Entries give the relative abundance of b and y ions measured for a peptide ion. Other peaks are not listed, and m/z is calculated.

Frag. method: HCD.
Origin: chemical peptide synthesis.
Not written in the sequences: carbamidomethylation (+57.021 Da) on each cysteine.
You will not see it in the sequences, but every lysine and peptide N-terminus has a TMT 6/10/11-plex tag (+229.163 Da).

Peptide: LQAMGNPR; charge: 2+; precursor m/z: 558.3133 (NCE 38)
175.119, 100 [y1] | 272.172, 56 [y2] | 343.254, 100 [b1] | 443.236, 10 [y4]
471.313, 53 [b2] | 542.350, 49 [b3] | 574.277, 16 [y5] | 645.314, 30 [y6]
673.390, 44 [b4] | 730.412, 45 [b5] | 773.372, 59 [y7] | 844.455, 76 [b6]

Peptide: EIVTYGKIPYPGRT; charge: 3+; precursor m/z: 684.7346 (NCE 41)
120.066, 4 [y1] | 276.167, 4 [y2] | 333.188, 3 [y3] | 359.213, 100 [b1]
430.241, 29 [y4] | 472.297, 60 [b2] | 571.365, 42 [b3] | 593.304, 6 [y5]
609.364, 4 [y9++] | 625.381, 69 [b7++] | 672.413, 25 [b4] | 681.924, 31 [b8++]
690.357, 51 [y6] | 690.896, 7 [y10++] | 730.450, 2 [b9++] | 741.419, 10 [y11++]
790.954, 4 [y12++] | 803.441, 9 [y7] | 811.982, 5 [b10++] | 835.476, 5 [b5]
847.496, 3 [y13++] | 889.019, 2 [b12++] | 1380.784, 3 [y10] | 1481.831, 2 [y11]

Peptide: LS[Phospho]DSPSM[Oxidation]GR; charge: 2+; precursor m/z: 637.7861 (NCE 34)
175.119, 53 [y1] | 232.140, 21 [y2] | 343.254, 46 [b1] | 510.253, 13 [b2]
563.261, 30 [y5] | 625.280, 81 [b3] | 650.293, 100 [y6] | 712.312, 22 [b4]
765.320, 22 [y7] | 896.396, 8 [b6]

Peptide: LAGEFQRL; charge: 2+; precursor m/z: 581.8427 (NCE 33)
343.254, 60 [b1] | 414.291, 20 [b2] | 516.295, 60 [b7++] | 563.330, 40 [y4]
600.355, 100 [b4] | 747.424, 40 [b5] | 820.431, 60 [y7] | 875.482, 20 [b6]

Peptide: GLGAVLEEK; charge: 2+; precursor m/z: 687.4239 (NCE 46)
287.192, 57 [b1] | 376.276, 28 [y1] | 400.276, 27 [b2] | 457.297, 60 [b3]
505.318, 20 [y2] | 528.334, 100 [b4] | 627.403, 45 [b5] | 634.361, 14 [y3]
740.487, 16 [b6] | 747.445, 13 [y4] | 846.513, 5 [y5] | 869.529, 10 [b7]
917.551, 2 [y6] | 974.572, 3 [y7] | 998.572, 2 [b8]

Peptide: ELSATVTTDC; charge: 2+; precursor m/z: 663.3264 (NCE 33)
179.048, 84 [y1] | 294.075, 86 [y2] | 359.213, 13 [b1] | 472.297, 11 [b2]
496.171, 15 [y4] | 630.366, 30 [b4] | 731.414, 100 [b5] | 830.482, 65 [b6]
931.530, 34 [b7] | 1032.578, 14 [b8] | 1147.604, 37 [b9]

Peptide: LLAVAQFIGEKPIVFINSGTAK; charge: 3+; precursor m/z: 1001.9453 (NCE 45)
343.254, 80 [b1] | 376.276, 31 [y1] | 447.313, 16 [y2] | 456.338, 76 [b2]
527.375, 100 [b3] | 548.361, 9 [y3] | 605.382, 13 [y4] | 626.444, 54 [b4]
692.414, 14 [y5] | 697.481, 34 [b5] | 806.457, 18 [y6] | 815.011, 7 [b11++]
825.540, 37 [b6] | 863.537, 1 [b12++] | 919.541, 9 [y7] | 920.079, 2 [b13++]
972.608, 16 [b7] | 1066.609, 11 [y8] | 1085.692, 9 [b8] | 1142.714, 4 [b9]
1165.678, 5 [y9] | 1271.756, 5 [b10] | 1375.815, 5 [y11]

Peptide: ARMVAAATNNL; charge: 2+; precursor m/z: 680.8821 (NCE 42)
132.102, 19 [y1] | 246.145, 24 [y2] | 301.207, 15 [b1] | 379.731, 57 [b5++]
415.249, 100 [b6++] | 450.768, 100 [b7++] | 457.308, 25 [b2] | 501.292, 58 [b8++]
530.782, 7 [y10++] | 558.313, 87 [b9++] | 588.349, 15 [b3] | 615.335, 17 [b10++]
687.417, 21 [b4] | 758.454, 43 [b5] | 829.492, 59 [b6] | 900.529, 49 [b7]
1001.576, 20 [b8] | 1060.557, 7 [y10] | 1115.619, 24 [b9]

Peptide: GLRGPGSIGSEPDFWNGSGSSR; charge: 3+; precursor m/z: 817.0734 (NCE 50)
175.119, 100 [y1] | 262.151, 14 [y2] | 278.692, 16 [b3++] | 287.192, 44 [b1]
349.183, 7 [y3] | 384.240, 9 [b6++] | 400.276, 41 [b2] | 406.204, 16 [y4]
427.756, 18 [b7++] | 484.298, 6 [b8++] | 493.237, 15 [y5] | 512.809, 13 [b9++]
550.258, 35 [y6] | 556.377, 14 [b3] | 620.846, 21 [b11++] | 664.301, 36 [y7]
726.886, 21 [b13++] | 767.473, 8 [b6] | 850.380, 21 [y8] | 854.505, 13 [b7]
997.449, 33 [y9] | 1024.610, 6 [b9] | 1111.642, 6 [b10] | 1112.476, 8 [y10]
1209.528, 7 [y11] | 1452.764, 6 [b13]

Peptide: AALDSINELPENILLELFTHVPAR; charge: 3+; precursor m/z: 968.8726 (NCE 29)
175.119, 5 [y1] | 343.209, 37 [y3] | 442.277, 10 [y4] | 470.772, 3 [y8++]
485.328, 5 [b3] | 579.336, 17 [y5] | 600.355, 17 [b4] | 648.377, 6 [y11++]
680.384, 20 [y6] | 687.387, 22 [b5] | 800.472, 28 [b6] | 827.452, 29 [y7]
874.988, 22 [y15++] | 914.514, 13 [b7] | 931.530, 7 [y16++] | 940.536, 24 [y8]
1043.557, 59 [b8] | 1069.579, 38 [y9] | 1156.641, 100 [b9] | 1182.663, 37 [y10]
1232.170, 7 [b20++] | 1281.704, 19 [b21++] | 1295.747, 39 [y11] | 1382.736, 5 [b11]
1408.831, 12 [y12] | 1522.874, 8 [y13] | 1748.969, 37 [y15]

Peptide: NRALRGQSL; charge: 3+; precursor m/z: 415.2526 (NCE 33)
132.102, 58 [y1] | 219.134, 52 [y2] | 250.661, 42 [b2++] | 286.179, 8 [b3++]
337.203, 8 [y6++] | 342.721, 8 [b4++] | 344.213, 12 [b1] | 420.772, 10 [b5++]
449.283, 100 [b6++] | 450.772, 2 [y8++] | 513.312, 12 [b7++] | 560.315, 15 [y5]
673.399, 12 [y6] | 684.435, 2 [b4] | 744.436, 29 [y7]